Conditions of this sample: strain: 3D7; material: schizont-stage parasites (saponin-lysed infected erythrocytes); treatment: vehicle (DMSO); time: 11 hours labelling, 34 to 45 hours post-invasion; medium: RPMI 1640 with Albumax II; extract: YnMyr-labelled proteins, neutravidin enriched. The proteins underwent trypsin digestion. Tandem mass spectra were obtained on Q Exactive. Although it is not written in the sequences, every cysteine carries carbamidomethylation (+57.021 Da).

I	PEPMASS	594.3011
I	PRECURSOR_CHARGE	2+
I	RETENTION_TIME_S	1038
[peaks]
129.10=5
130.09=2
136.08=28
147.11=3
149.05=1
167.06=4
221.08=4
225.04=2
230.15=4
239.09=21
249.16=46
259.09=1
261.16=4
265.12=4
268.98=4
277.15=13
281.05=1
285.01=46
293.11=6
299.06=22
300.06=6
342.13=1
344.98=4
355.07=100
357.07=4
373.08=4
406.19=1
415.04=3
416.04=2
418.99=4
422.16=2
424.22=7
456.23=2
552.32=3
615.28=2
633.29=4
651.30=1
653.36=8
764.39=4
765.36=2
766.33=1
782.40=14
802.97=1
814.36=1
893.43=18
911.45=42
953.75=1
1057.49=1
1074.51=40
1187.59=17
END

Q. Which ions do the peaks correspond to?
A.
147.11: y1
261.16: y2
424.22: y3
552.32: y4
653.36: y5
782.40: y6
911.45: y7
456.23: y7 2+
1074.51: y8
277.15: b2
406.19: b3
130.09: y1-NH3
893.43: y7-H2O
1057.49: y8-NH3
249.16: a2
1187.59: prec
230.15: int TK
259.09: int EE
265.12: int YE-CO
293.11: int YE
422.16: int YEE
136.08: imm. Y

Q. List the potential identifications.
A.
1. IYEETKYNK - firm

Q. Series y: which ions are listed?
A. y1, y2, y3, y4, y5, y6, y7 and y8.